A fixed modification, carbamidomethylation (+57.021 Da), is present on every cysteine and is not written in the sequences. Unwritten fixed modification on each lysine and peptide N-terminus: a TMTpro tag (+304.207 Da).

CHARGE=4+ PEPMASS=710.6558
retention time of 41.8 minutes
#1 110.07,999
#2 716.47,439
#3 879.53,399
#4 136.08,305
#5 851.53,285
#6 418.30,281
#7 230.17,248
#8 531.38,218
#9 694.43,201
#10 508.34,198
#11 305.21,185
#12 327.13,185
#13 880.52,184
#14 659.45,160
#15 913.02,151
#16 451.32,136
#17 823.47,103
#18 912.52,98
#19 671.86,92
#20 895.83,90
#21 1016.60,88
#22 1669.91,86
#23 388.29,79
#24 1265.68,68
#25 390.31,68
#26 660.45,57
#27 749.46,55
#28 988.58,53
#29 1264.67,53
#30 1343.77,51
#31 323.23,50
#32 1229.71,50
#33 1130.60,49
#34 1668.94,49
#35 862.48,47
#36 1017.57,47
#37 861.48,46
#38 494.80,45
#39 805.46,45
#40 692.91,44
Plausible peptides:
1) LLQGYHPNDIEKEWGK: 99%
Modifications: only the fixed ones
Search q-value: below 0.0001
Protein match: Dystonin (Dst, Q91ZU6)
Position in protein: 349-364
Species: Mus musculus
Observed mass: 2838.594 Da
Order taken from the database: P7-D9, E11-K12
Ions assigned: 110.07 -> imm H, 716.47 -> b4, 879.53 -> b5, 136.08 -> imm Y, 851.53 -> a5, 418.30 -> b1, 531.38 -> b2, 694.43 -> y3, 508.34 -> y2, 305.21 -> intact tag, 327.13 -> internal PND, 659.45 -> b3, 913.02 -> y10²⁺+i, 451.32 -> y1, 823.47 -> y4, 912.52 -> y10²⁺, 671.86 -> b9²⁺, 1016.60 -> b6, 390.31 -> a1, 749.46 -> y7²⁺, 805.46 -> y4-H2O, 692.91 -> y6²⁺

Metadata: Organism of origin: Mus musculus. Chronic restraint stress was used to model depression in mice, and proteins of the medial prefrontal cortex were compared between stressed and control mice by TMT-labelled quantitative proteomics. Differential proteins were analysed for functional enrichment, pointing to synaptic function, autophagy and Wnt2b/beta-catenin signalling. Conditions of this sample: material: medial prefrontal cortex. Proteolysis was carried out with trypsin. Spectrometer: Orbitrap Fusion Lumos.